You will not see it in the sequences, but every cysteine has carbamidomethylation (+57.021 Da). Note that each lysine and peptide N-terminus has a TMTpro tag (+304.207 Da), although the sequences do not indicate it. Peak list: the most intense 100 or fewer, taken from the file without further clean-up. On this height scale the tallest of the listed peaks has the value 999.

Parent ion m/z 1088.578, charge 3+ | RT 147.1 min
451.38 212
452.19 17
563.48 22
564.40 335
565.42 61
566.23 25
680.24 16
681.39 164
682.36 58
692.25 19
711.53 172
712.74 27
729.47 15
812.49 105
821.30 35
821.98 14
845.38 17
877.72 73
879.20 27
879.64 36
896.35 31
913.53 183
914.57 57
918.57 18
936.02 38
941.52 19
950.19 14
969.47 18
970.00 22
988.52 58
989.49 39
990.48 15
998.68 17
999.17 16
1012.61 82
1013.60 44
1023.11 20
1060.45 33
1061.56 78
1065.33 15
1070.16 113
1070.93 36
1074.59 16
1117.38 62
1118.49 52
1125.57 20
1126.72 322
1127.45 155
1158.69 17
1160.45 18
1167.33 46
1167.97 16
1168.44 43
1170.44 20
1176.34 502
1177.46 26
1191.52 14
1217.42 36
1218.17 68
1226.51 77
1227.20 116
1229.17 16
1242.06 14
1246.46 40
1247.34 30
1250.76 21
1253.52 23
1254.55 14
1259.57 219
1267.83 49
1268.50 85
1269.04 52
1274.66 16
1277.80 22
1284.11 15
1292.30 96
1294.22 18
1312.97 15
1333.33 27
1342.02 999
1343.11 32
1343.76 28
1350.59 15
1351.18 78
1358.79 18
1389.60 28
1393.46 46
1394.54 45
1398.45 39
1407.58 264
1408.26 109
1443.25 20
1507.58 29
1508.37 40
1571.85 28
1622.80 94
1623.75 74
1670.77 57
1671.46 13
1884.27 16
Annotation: 451.38 y1 +K, 564.40 y2 +I, 711.53 y3 +F, 812.49 y4 +T, 913.53 y5 +T, 1012.61 y6 +V, 563.48 y7^2 +L, 879.20 y12^2, 936.02 y13^2 +N, 1292.30 y19^2, 681.39 b3 +NFD, 988.52 b6 +PPI, 1622.80 b11, 1070.16 b15^2, 1126.72 b16^2 +L, 1176.34 b17^2 +V, 1407.58 b21^2, 1342.02 b20-H2O^2, 1268.50 b19-H2O^2 or b19-NH3^2, 452.19 y1 13C, 565.42 y2 13C, 682.36 b3 13C, 914.57 y5 13C, 989.49 b6 13C, 1013.60 y6 13C, 1623.75 b11 13C
Match: NFDPPIEEFNDPYQQLVTTFIK
ID confidence: 99%
Mods: only the fixed ones
Formula: C140[13C]14H229N29[15N]4O44
Monoisotopic mass: 3262.7047 Da
Bond coverage: 12 of 21
From protein: Prenylcysteine oxidase 1 (Pcyox1, Q9CQF9)

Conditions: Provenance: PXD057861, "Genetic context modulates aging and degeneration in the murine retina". Species: Mus musculus. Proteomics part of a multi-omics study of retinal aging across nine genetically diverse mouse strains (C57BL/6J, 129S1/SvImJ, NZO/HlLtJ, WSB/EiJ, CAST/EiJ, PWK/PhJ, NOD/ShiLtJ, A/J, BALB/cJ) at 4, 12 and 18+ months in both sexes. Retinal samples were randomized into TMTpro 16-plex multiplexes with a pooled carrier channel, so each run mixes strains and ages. The sample: material: retina; mixed conditions: nine mouse strains at 4, 12 and 18 months, both sexes, plus pooled carrier channel. Protease used: trypsin. Spectra were acquired by CID fragmentation; the instrument was Orbitrap Eclipse. Fragments were measured at unit resolution, so match them within 0.5 m/z.